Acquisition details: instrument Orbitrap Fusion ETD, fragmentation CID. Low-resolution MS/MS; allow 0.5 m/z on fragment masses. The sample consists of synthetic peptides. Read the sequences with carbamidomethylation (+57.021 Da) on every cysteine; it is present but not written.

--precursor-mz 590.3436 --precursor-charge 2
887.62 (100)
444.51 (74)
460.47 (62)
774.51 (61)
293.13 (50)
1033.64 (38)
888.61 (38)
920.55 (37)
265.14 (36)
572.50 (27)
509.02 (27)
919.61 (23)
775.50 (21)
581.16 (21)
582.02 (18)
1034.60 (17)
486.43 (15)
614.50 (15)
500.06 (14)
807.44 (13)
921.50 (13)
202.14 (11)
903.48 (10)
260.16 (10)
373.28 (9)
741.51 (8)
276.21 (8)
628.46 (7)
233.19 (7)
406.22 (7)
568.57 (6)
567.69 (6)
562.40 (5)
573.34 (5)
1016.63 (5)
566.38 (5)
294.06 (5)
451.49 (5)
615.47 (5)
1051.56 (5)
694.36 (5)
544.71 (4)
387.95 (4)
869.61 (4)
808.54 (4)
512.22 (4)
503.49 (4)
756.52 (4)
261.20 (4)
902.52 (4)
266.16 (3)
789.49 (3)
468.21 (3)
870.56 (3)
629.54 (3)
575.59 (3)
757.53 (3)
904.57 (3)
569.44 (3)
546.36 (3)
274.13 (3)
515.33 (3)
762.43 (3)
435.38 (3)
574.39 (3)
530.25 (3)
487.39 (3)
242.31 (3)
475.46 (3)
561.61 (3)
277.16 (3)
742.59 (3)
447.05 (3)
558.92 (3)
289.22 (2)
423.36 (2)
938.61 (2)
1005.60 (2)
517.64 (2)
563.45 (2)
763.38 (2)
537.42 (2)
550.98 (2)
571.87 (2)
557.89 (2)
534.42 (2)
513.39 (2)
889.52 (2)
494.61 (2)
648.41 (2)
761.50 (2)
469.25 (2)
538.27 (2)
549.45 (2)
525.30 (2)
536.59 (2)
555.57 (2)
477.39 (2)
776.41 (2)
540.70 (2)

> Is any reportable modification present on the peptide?
None to report.

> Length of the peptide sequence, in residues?
9 amino acid residues.

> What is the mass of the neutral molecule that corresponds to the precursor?
1178.673 Da, calculated as (m/z − 1.00728) × 2.

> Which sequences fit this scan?
#1 YEICKLLLK (prob. 0.99)

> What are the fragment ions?
y2 +LK = 260.16, y3 +L = 373.28, y4 +L = 486.43, y5 +K = 614.50, y6 +C = 774.51, y7 +I = 887.62, y7++ = 444.51, y8++ +E = 509.02, b2 +YE = 293.13, b3 +I = 406.22, b4 +C = 566.38, b5 +K = 694.36, b6 +L = 807.44, b7 +L = 920.55, b8 +L = 1033.64, y8-H2O++ = 500.06, b6-H2O = 789.49, b7-H2O = 902.52, b7-NH3 = 903.48, a2 = 265.14, precursor-H2O++ = 581.16, y4 M+1 = 487.39, y5 M+1 = 615.47, y6 M+1 = 775.50, b6 M+1 = 808.54, y7 M+1 = 888.61, b7-NH3 M+1 = 904.57, b7 M+1 = 921.50, b8 M+1 = 1034.60

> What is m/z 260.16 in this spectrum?
Identity of m/z 260.16: y2 - the last 2 residues (LK), charge 1+.